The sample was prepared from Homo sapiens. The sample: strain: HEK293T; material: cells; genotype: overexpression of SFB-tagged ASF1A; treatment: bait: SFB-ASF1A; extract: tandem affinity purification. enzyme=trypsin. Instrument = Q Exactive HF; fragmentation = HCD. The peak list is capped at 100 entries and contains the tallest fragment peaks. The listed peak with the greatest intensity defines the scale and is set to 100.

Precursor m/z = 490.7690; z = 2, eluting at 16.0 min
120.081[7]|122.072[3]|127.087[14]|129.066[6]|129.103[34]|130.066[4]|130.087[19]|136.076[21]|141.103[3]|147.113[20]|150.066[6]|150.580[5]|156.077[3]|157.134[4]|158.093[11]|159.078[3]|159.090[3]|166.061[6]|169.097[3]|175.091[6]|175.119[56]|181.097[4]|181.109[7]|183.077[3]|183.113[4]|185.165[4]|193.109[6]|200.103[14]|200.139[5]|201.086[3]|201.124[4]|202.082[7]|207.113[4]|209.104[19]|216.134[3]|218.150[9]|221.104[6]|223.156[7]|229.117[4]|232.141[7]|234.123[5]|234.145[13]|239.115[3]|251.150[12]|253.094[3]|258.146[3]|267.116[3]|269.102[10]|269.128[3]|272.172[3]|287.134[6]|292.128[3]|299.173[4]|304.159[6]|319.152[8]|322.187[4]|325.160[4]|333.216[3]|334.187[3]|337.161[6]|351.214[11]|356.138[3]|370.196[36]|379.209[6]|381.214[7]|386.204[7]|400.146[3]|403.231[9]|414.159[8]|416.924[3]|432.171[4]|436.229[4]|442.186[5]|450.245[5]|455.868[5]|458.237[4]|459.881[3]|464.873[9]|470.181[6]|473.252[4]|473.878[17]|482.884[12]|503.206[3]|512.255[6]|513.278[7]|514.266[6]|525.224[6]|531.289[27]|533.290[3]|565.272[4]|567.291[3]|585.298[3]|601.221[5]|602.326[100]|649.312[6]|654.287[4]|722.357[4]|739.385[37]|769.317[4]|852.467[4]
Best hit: GALHAQVER, 99%
Formula: C41H69N15O13; Bond coverage: 7 of 8; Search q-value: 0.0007; From protein: Myb-binding protein 1A (MYBBP1A, Q9BQG0); Residues: 898-906; Precursor neutral mass: 979.523 Da; Cleavage: one end was not made by the enzyme
Identified fragments: 602.326 -> y5 | 175.119 -> y1 | 739.385 -> y6 | 370.196 -> y6^2 | 531.289 -> y4 | 351.214 -> a4 | 158.093 -> y1-NH3 | 403.231 -> y3 | 513.278 -> y4-H2O | 386.204 -> y3-NH3 | 514.266 -> y4-NH3 | 379.209 -> b4 | 129.066 -> b2 | 287.134 -> y2-NH3 | 304.159 -> y2 | 337.161 -> int HAQ | 450.245 -> b5 | 436.229 -> int HAQV | 299.173 -> int AQV | 852.467 -> y7 | 722.357 -> y6-NH3 | 322.187 -> int ALH | 585.298 -> y5-NH3